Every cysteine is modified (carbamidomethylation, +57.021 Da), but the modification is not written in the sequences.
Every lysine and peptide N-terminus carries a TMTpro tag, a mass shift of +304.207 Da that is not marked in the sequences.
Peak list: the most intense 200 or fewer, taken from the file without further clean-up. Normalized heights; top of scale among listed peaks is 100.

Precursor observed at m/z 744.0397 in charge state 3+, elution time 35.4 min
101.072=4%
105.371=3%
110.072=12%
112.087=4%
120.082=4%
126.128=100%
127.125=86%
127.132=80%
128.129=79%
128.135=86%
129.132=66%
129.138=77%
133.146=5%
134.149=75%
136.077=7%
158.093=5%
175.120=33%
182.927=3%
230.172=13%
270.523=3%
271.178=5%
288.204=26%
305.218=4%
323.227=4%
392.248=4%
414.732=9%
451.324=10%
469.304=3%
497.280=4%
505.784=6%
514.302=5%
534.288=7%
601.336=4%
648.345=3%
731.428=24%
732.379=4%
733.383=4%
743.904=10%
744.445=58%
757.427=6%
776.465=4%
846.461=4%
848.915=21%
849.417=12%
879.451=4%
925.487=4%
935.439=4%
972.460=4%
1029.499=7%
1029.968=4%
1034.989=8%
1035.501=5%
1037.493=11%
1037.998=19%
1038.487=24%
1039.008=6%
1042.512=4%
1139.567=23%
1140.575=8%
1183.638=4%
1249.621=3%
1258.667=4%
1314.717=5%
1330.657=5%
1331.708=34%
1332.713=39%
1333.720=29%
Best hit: NDGSQERPYFMSPELR 99%
Modifications: only the fixed ones | Calculated mass: 2229.0809 Da | Intensity explained: 69% | Source protein: Choline transporter-like protein (Slc44a2, A0A1L1SU40) | Location: 136-151 | Species: Mus musculus | Measured neutral mass: 2229.097 Da | Stretches of unproven order: N1-D2, G3-E6, P13-E14
Fragment matches:
ion	m/z
y1 +R	175.120
y2 +L	288.204
y4 +PE	514.302
y5 +S	601.336
y6 +M	732.379
y7 +F	879.451
y8 +Y	1042.512
y9 +P	1139.567
y10^2 +R	648.345
y14^2	848.915
b2 +ND	534.288
b6	935.439
y1-17	158.093
y2-17	271.178
y4-17	497.280
imm(Q)	101.072
imm(R-17)	112.087
imm(F)	120.082
imm(Y)	136.077
whole tag	305.218
reporter ion	126.128
reporter ion	127.125
reporter ion	127.132
reporter ion	128.129
reporter ion	128.135
reporter ion	129.132
reporter ion	129.138
reporter ion	133.146
reporter ion	134.149
y6 13C	733.383
y14^2 13C	849.417
y9 13C	1140.575

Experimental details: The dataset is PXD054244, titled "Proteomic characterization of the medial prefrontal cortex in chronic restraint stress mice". Sample origin: Mus musculus. The sample: material: medial prefrontal cortex. For digestion, trypsin was used. The experiment used Orbitrap Fusion Lumos as its mass spectrometer.